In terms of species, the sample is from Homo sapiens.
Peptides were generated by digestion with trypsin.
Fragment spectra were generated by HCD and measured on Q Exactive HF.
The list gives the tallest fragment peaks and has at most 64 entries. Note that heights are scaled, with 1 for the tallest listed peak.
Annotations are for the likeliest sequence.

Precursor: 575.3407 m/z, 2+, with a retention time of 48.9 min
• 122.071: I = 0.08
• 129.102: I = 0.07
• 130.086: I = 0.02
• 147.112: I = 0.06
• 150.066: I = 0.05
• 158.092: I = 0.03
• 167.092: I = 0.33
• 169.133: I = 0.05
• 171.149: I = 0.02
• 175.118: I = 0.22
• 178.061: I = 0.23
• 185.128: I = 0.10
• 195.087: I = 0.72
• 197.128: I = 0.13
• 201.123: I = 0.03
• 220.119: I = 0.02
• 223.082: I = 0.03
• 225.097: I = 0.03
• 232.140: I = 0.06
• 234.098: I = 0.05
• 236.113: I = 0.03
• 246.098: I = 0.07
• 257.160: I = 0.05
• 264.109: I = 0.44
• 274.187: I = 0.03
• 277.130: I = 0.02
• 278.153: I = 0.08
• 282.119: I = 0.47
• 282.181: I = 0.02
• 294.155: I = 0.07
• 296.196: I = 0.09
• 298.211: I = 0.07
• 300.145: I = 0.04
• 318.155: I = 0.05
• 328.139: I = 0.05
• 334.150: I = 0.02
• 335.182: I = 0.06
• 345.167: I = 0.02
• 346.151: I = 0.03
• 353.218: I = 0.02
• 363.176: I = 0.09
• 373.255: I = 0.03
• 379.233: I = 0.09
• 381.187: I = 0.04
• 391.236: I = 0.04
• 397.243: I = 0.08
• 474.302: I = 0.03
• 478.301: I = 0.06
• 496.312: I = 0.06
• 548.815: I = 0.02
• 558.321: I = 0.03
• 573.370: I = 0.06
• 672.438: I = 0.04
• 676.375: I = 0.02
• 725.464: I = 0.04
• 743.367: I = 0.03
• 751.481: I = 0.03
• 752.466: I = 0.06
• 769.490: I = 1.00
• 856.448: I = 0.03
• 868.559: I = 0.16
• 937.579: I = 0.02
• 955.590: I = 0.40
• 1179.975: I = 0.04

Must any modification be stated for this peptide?
Negative.

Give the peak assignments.
  175.12 y1 +R
  274.19 y2 +V
  373.26 y3 +V
  474.30 y4 +T
  573.37 y5 +V
  672.44 y6 +V
  769.49 y7 +P
  868.56 y8 +V
  955.59 y9 +S
  478.30 y9 2+
  195.09 b2 +GH
  282.12 b3 +S
  381.19 b4 +V
  676.38 b7 +PVV
  158.09 y1-NH3
  257.16 y2-NH3
  751.48 y7-H2O
  752.47 y7-NH3
  937.58 y9-H2O
  264.11 b3-H2O
  363.18 b4-H2O
  167.09 a2
  169.13 internal-VP-CO
  197.13 internal-VP
  201.12 internal-VT
  225.10 internal-HS
  296.20 internal-VPV
  397.24 internal-PVVT
  496.31 internal-PVVTV

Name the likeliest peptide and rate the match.
GHSVPVVTVVR
Probability: 99%